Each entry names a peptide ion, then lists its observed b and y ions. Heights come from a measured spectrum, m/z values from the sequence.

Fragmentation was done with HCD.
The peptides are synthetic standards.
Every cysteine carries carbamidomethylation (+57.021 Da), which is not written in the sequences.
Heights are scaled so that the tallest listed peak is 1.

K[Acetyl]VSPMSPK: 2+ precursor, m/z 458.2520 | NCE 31
147.11; 0.14 = y1+ | 244.17; 0.35 = y2+ | 270.18; 0.19 = b2+ | 331.20; 0.20 = y3+ | 357.21; 0.13 = b3+ |
462.24; 0.03 = y4+ | 559.29; 0.23 = y5+ | 646.32; 1.00 = y6+ | 745.39; 0.21 = y7+

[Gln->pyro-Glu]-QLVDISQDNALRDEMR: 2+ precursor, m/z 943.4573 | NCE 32
175.12; 0.24 = y1+ | 306.16; 0.50 = y2+ | 324.19; 0.10 = b3+ | 435.20; 0.34 = y3+ | 439.22; 0.34 = b4+ |
502.75; 0.91 = y8++ | 550.23; 0.09 = y4+ | 552.30; 0.05 = b5+ | 560.26; 0.05 = y9++ | 624.29; 0.04 = y10++ |
639.33; 0.04 = b6+ | 667.81; 0.08 = y11++ | 706.33; 0.02 = y5+ | 724.35; 1.00 = y12++ | 781.86; 0.05 = y13++ |
831.40; 0.02 = y14++ | 890.45; 0.01 = y7+ | 1004.49; 0.03 = y8+ | 1067.50; 0.03 = b10+ | 1334.61; 0.02 = y11+ |
1336.69; 0.03 = b12+ | 1451.71; 0.12 = b13+ | 1580.76; 0.11 = b14+ | 1711.80; 0.02 = b15+

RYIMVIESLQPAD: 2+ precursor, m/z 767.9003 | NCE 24
134.04; 0.04 = y1+ | 205.08; 0.05 = y2+ | 302.13; 1.00 = y3+ | 430.19; 0.05 = y4+ | 433.26; 0.02 = b3+ |
453.25; 0.02 = b7++ | 496.77; 0.04 = b8++ | 564.30; 0.02 = b4+ | 630.31; 0.04 = y6+ | 663.36; 0.09 = b5+ |
665.86; 0.04 = b11++ | 701.38; 0.04 = b12++ | 776.45; 0.11 = b6+ | 905.49; 0.07 = b7+ | 992.52; 0.11 = b8+ |
1105.61; 0.09 = b9+ | 1233.67; 0.77 = b10+

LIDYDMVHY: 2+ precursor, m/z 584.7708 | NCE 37
227.18; 0.11 = b2+ | 319.14; 1.00 = y2+ | 342.20; 0.05 = b3+ | 418.21; 0.09 = y3+ | 549.25; 0.06 = y4+ |
664.28; 0.05 = y5+ | 827.34; 0.06 = y6+ | 942.37; 0.12 = y7+ | 1055.45; 0.02 = y8+

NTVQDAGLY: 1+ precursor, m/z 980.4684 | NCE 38
182.08; 0.09 = y1+ | 216.10; 1.00 = b2+ | 295.17; 0.05 = y2+ | 315.17; 0.28 = b3+ | 443.22; 0.05 = b4+ |
558.25; 0.03 = b5+

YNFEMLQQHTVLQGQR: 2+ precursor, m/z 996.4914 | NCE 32
175.12; 0.33 = y1+ | 278.11; 0.78 = b2+ | 303.18; 0.06 = y2+ | 360.20; 0.51 = y3+ | 425.18; 0.37 = b3+ |
469.76; 0.05 = y8++ | 488.26; 0.39 = y4+ | 554.22; 0.40 = b4+ | 597.82; 0.07 = y10++ | 601.34; 0.57 = y5+ |
654.36; 0.15 = y11++ | 685.27; 0.19 = b5+ | 700.41; 0.35 = y6+ | 719.88; 0.21 = y12++ | 784.40; 0.12 = y13++ |
798.35; 0.10 = b6+ | 801.46; 0.59 = y7+ | 857.94; 0.19 = y14++ | 914.96; 0.09 = y15++ | 926.41; 0.04 = b7+ |
938.52; 1.00 = y8+ | 1054.47; 0.06 = b8+ | 1066.58; 0.79 = y9+ | 1191.53; 0.10 = b9+ | 1194.63; 0.79 = y10+ |
1292.57; 0.10 = b10+ | 1307.72; 0.50 = y11+ | 1391.64; 0.05 = b11+ | 1438.76; 0.24 = y12+ | 1504.73; 0.07 = b12+ |
1567.80; 0.11 = y13+ | 1632.78; 0.05 = b13+ | 1714.87; 0.06 = y14+

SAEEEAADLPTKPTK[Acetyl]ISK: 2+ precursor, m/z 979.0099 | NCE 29
147.11; 0.02 = y1+ | 159.08; 0.09 = b2+ | 234.14; 0.15 = y2+ | 288.12; 0.10 = b3+ | 347.23; 0.06 = y3+ |
417.16; 0.12 = b4+ | 517.33; 0.04 = y4+ | 521.32; 0.04 = y9++ | 546.20; 0.12 = b5+ | 577.86; 0.05 = y10++ |
617.24; 0.19 = b6+ | 635.37; 0.01 = y11++ | 670.89; 0.06 = y12++ | 688.28; 0.09 = b7+ | 706.41; 0.10 = y13++ |
715.43; 0.44 = y6+ | 770.93; 0.09 = y14++ | 803.31; 0.24 = b8+ | 805.90; 0.01 = b15++ | 835.45; 0.10 = y15++ |
843.53; 0.07 = y7+ | 899.98; 0.07 = y16++ | 916.39; 0.14 = b9+ | 935.49; 0.02 = y17++ | 944.58; 0.05 = y8+ |
1041.63; 1.00 = y9+ | 1154.71; 0.29 = y10+ | 1269.74; 0.23 = y11+ | 1340.78; 0.21 = y12+ | 1411.82; 0.13 = y13+ |
1540.86; 0.03 = y14+ | 1669.90; 0.01 = y15+ | 1723.87; 0.02 = b16+